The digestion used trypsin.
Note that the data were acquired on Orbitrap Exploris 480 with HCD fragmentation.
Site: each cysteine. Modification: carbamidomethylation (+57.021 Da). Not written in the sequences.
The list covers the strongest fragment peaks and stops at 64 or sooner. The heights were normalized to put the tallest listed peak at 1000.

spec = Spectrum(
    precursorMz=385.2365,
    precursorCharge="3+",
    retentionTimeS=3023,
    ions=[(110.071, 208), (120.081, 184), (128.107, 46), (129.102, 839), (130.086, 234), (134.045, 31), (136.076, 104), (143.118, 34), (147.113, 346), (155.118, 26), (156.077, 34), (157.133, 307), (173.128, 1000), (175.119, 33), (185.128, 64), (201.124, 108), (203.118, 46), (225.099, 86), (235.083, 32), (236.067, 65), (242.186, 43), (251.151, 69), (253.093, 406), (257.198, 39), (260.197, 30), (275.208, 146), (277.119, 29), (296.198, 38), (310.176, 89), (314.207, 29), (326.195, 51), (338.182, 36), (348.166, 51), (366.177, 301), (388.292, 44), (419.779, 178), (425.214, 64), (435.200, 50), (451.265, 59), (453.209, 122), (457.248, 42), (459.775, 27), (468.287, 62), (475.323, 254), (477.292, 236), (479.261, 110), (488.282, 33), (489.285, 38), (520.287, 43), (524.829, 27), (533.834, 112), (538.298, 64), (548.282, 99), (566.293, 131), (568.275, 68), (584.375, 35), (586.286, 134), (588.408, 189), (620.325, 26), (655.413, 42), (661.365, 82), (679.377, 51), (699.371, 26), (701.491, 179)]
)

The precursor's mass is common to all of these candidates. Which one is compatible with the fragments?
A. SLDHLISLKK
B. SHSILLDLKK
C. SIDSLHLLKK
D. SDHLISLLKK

A, that is, SLDHLISLKK. Matched b and y ions per candidate: 13 for A, 8 for B, 7 for C and 8 for D.

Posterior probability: 0.99
Peaks accounted for:
147.113,y1
275.208,y2
388.292,y3
475.323,y4
588.408,y5
701.491,y6
419.779,y7++
477.292,y8++
533.834,y9++
201.124,b2
453.209,b4
566.293,b5
679.377,b6
129.102,y1-H2O
130.086,y1-NH3
257.198,y2-H2O
468.287,y8-H2O++
524.829,y9-H2O++
435.200,b4-H2O
548.282,b5-H2O
661.365,b6-H2O
173.128,a2
425.214,a4
538.298,a5
225.099,int DH-CO
242.186,int LK
251.151,int HL
253.093,int DH
296.198,int LIS-H2O
314.207,int LIS
366.177,int LDH
451.265,int HLIS
479.261,int LDHL
110.071,Imm-H